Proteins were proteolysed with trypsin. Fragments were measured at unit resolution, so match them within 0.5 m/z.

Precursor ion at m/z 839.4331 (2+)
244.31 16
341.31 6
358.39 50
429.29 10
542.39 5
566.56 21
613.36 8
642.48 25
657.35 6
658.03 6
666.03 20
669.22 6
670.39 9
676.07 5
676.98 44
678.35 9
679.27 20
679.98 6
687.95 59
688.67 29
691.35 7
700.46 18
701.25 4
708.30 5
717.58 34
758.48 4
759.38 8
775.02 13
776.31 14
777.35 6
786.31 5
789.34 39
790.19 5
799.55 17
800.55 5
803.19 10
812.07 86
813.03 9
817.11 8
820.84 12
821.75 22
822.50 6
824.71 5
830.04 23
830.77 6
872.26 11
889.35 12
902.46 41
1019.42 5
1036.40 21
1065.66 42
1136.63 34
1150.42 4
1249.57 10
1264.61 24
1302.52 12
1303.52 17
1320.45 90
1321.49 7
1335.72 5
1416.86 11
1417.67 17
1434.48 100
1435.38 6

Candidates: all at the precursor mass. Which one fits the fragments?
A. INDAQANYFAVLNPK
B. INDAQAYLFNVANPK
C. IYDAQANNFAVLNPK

The answer is B.

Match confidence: firm
Labelled peaks:
244.31  y2
358.39  y3
429.29  y4
642.48  y6
789.34  y7
902.46  y8
1065.66  y9
1136.63  y10
1264.61  y11
1335.72  y12
542.39  b5
613.36  b6
776.31  b7
889.35  b8
1036.40  b9
1150.42  b10
1249.57  b11
1320.45  b12
1434.48  b13
341.31  y3-NH3
758.48  b7-H2O
759.38  b7-NH3
872.26  b8-NH3
1019.42  b9-NH3
1302.52  b12-H2O
1303.52  b12-NH3
1417.67  b13-NH3
777.35  b7 M+1
790.19  y7 M+1
1321.49  b12 M+1
1435.38  b13 M+1